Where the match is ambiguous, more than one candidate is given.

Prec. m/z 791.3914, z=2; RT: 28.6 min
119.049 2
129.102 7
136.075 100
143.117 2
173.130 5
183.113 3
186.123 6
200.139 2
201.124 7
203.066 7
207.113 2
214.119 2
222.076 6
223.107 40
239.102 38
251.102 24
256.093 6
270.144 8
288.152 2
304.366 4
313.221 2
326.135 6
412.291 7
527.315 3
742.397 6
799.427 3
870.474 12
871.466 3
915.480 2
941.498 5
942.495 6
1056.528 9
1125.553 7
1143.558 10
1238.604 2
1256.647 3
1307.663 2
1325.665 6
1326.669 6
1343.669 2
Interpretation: KALVDNTGAADSLSYG
Reliability: 99%
Chemical formula: C67H108N18O26; Precursor mass error: +0.0 ppm; Explained intensity: 87%; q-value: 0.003; Precursor neutral mass: 1580.768 Da; Order not fixed by the main ion series: K1-A2, N6-T7, Y15-G16
Fragment ions:
* 136.075 = immonium Y
* 223.107 = internal SY-CO
* 239.102 = y2
* 251.102 = internal SY
* 870.474 = b9
* 1143.558 = b12
* 1056.528 = b11
* 270.144 = internal SLS-H2O
* 201.124 = internal SL
* 412.291 = b4
* 1125.553 = b12-H2O
* 203.066 = internal DS
* 1326.669 = b14-H2O isotope
* 326.135 = y3
* 942.495 = b10 isotope
* 1325.665 = b14-H2O
* 742.397 = b7
* 941.498 = b10
* 173.130 = internal SL-CO
* 183.113 = b2-NH3
* 527.315 = b5
* 1256.647 = b13
* 799.427 = b8
* 200.139 = b2
* 1343.669 = b14
* 313.221 = b3
* 288.152 = internal SLS

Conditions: The sample is from Prorocentrum donghaiense. Trypsin digestion, Strata-X C18 desalting, high-pH reversed-phase fractionation into 10 fractions, each analysed twice by nano-LC-MS/MS on a Q Exactive HF, data-dependent top-30 acquisition, label-free. The proteins underwent trypsin digestion. Recorded with HCD fragmentation (instrument: Q Exactive HF).